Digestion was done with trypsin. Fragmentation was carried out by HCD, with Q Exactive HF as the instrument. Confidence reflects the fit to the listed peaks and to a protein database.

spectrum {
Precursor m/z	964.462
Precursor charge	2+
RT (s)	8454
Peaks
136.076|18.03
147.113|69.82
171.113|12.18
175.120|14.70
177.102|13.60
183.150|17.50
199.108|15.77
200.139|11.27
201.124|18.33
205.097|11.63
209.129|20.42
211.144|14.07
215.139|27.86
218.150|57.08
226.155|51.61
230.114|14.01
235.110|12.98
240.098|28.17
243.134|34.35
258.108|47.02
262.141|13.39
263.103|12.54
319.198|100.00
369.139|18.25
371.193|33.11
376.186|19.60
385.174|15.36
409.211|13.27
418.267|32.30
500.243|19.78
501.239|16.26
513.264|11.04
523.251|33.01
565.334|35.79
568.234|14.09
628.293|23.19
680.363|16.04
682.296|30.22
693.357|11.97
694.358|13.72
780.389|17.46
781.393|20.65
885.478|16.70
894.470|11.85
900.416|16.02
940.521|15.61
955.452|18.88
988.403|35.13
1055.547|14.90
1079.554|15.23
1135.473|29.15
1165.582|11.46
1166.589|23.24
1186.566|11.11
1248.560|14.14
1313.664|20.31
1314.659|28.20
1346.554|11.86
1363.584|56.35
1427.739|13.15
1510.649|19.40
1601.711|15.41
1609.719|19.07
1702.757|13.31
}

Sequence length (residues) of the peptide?
17 residues in total.

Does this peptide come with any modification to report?
The answer is no.

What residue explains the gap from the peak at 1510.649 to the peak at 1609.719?
gap=99.070; residue=valine (V); residue mass=99.068

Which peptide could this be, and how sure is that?
KPTADDNMDFLDFVTAK
Reliability: 0.99

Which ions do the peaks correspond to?
147.113 y1 | 171.113 internal PT-CO | 199.108 internal PT | 200.139 y2-H2O | 201.124 y2-NH3 | 209.129 b2-NH3 | 218.150 y2 | 226.155 b2 | 235.110 internal DF-CO | 263.103 internal DF | 319.198 y3 | 376.186 internal DFL | 385.174 internal PTAD | 418.267 y4 | 513.264 b5 | 565.334 y5 | 568.234 b10++ | 628.293 b6 | 680.363 y6 | 682.296 b12++ | 900.416 y16++ | 940.521 y8 | 955.452 p-H2O++ | 988.403 b9 | 1055.547 y9 | 1135.473 b10 | 1248.560 b11 | 1346.554 b12-NH3 | 1363.584 b12 | 1510.649 b13 | 1601.711 y14 | 1609.719 b14 | 1702.757 y15
Probable second peptide in the scan: IEQELFSGQLSGINFDK (2+), giving 243.134 b2 | 262.141 y2 | 371.193 b3 | 409.211 y3 | 523.251 y4 | 693.357 y6 | 780.389 y7 | 1165.582 y11